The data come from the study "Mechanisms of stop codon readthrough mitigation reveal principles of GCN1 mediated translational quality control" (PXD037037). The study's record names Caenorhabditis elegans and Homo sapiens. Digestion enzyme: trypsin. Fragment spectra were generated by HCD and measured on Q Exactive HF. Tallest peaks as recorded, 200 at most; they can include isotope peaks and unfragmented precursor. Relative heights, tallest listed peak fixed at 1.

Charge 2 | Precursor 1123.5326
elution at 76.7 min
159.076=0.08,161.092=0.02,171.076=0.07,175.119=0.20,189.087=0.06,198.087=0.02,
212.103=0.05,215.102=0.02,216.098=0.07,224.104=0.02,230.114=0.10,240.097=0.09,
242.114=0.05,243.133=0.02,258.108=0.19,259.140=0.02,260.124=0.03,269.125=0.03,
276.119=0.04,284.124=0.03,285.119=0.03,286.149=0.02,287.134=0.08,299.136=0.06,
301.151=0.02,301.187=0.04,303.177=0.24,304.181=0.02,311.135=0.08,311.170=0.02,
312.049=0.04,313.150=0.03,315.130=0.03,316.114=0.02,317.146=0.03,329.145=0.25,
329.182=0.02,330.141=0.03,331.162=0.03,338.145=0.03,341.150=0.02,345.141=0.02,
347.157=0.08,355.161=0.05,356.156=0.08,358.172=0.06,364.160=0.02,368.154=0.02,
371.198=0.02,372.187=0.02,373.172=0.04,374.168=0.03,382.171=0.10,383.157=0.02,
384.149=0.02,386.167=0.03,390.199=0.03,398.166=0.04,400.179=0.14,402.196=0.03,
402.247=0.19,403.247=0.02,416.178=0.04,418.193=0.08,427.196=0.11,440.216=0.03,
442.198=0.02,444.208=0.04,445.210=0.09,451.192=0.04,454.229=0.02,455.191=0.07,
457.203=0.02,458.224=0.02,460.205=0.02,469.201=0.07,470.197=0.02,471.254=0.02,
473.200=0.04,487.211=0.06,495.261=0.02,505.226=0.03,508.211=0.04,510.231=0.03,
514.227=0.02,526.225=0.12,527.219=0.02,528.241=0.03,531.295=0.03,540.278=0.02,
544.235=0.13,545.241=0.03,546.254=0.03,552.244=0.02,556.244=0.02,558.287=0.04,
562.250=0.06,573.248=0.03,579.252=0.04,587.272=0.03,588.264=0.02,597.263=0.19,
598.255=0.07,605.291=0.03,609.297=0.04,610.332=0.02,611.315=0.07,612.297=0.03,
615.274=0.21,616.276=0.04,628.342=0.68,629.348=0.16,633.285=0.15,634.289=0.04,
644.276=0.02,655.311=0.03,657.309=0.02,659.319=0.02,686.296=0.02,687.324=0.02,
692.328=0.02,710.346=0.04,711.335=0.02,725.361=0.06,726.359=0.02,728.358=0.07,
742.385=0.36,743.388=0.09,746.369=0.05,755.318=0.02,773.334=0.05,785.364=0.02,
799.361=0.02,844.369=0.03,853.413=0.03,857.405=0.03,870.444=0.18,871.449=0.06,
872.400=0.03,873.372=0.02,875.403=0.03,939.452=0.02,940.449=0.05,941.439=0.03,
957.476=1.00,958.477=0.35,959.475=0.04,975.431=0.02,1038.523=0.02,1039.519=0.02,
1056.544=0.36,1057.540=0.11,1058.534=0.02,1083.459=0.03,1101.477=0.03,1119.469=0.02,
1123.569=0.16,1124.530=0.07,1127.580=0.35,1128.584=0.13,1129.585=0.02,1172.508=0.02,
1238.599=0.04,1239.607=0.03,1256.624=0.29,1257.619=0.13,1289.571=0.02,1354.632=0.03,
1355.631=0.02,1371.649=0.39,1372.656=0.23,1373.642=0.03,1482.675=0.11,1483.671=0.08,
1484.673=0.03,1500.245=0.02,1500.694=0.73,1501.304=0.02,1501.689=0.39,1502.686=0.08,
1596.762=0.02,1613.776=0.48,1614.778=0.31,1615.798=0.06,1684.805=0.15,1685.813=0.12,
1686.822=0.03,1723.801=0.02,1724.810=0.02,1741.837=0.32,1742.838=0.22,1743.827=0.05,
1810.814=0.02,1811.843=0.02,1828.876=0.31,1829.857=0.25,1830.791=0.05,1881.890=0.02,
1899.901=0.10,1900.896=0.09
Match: STSAASGAIEDEAVSQNPEVQR
Estimated confidence: 0.99
Lower-ranked matches: -
Chemical formula: C90H148N28O39
Calculated monoisotopic mass: 2245.0458 Da
Matched intensity: 76%
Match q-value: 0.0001
Organism: Caenorhabditis elegans
Neutral mass: 2245.051 Da
Residues the ladder does not order: S1-T2
Annotated peaks:
159.076,internal SA
161.092,a2
171.076,b2-H2O
175.119,y1
189.087,b2
198.087,internal SQ-H2O
212.103,internal NP
216.098,internal SQ
230.114,internal SAA
242.114,internal TSA-H2O
243.133,internal IE
258.108,b3-H2O
260.124,internal TSA
276.119,b3
286.149,y2-NH3
287.134,internal AASG
303.177,y2
304.181,y2 13C
316.114,internal DEA
317.146,internal SAAS
329.145,b4-H2O
329.182,internal SGAI
330.141,internal SQN
331.162,internal TSAA
347.157,b4
390.199,a5
400.179,b5-H2O
402.247,y3
403.247,y3 13C
418.193,b5
427.196,internal SQNP
440.216,internal NPEV
454.229,internal PEVQ
487.211,b6-H2O
505.226,b6
531.295,y4
544.235,b7-H2O
545.241,b7-H2O 13C
562.250,b7
605.291,a8
610.332,y5-H2O
611.315,y5-NH3
615.274,b8-H2O
616.276,b8-H2O 13C
628.342,y5
629.348,y5 13C
633.285,b8
634.289,b8 13C
725.361,y6-NH3
726.359,y6-NH3 13C
728.358,b9-H2O
742.385,y6
743.388,y6 13C
746.369,b9
853.413,y7-NH3
857.405,b10-H2O
870.444,y7
871.449,y7 13C
940.449,y8-NH3
957.476,y8
958.477,y8 13C
959.475,y8 13C2
1039.519,y9-NH3
1056.544,y9
1057.540,y9 13C
1058.534,y9 13C2
1101.477,b12-H2O
1127.580,y10
1128.584,y10 13C
1129.585,y10 13C2
1172.508,b13-H2O
1256.624,y11
1257.619,y11 13C
1354.632,y12-NH3
1355.631,y12-NH3 13C
1371.649,y12
1372.656,y12 13C
1482.675,y13-H2O
1483.671,y13-H2O 13C
1484.673,y13-H2O 13C2
1500.694,y13
1501.689,y13 13C
1502.686,y13 13C2
1596.762,y14-NH3
1613.776,y14
1614.778,y14 13C
1684.805,y15
1685.813,y15 13C
1686.822,y15 13C2
1724.810,y16-NH3
1741.837,y16
1742.838,y16 13C
1743.827,y16 13C2
1811.843,y17-NH3
1828.876,y17
1881.890,y18-H2O
1899.901,y18
1900.896,y18 13C